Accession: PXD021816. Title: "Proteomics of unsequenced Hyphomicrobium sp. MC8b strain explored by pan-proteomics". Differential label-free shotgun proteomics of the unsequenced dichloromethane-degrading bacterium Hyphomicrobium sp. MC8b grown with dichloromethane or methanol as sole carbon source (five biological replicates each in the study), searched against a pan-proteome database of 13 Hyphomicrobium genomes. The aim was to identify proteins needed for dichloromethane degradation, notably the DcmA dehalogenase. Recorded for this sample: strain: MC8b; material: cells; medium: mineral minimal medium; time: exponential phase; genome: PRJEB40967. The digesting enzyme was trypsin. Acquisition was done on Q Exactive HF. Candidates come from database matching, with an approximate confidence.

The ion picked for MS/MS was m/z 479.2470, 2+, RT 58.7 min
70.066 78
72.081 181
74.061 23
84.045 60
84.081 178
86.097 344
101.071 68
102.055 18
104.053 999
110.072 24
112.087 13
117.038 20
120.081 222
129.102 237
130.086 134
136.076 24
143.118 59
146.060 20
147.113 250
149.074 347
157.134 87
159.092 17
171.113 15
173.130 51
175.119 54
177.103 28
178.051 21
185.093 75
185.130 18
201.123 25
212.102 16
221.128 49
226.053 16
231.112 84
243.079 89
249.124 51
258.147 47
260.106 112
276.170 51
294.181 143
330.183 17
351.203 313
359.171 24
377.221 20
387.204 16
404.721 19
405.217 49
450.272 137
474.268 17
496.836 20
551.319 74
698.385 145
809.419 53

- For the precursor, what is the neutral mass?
  Neutral mass: 956.479 Da; formula: (m/z − 1.00728) × 2.

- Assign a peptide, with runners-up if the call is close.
  MQFTVGFK (almost certain, 99%)

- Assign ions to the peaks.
  y1+ at 147.113, y2+ at 294.181, y3+ at 351.203, y4+ at 450.272, y5+ at 551.319, y6+ at 698.385, b2+ at 260.106, y1-H2O+ at 129.102, y1-NH3+ at 130.086, y2-H2O+ at 276.170, y7-NH3+ at 809.419, y7-H2O++ at 404.721, y7-NH3++ at 405.217, b2-NH3+ at 243.079, int TV-CO at 173.130, int TV at 201.123, int FT-CO at 221.128, int FT-H2O at 231.112, int FT at 249.124, int TVG at 258.147, immonium V at 72.081, immonium T at 74.061, immonium Q-NH3 at 84.045, immonium K-NH3 at 84.081, immonium Q at 101.071, immonium M at 104.053, immonium F at 120.081

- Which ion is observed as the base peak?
  m/z 104.053, ion immonium M, the immonium ion of methionine.

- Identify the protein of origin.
  Uncharacterized protein (SAMN04488557_3810, A0A1I7NVP4, Hyphomicrobium facile), residues 1 to 8.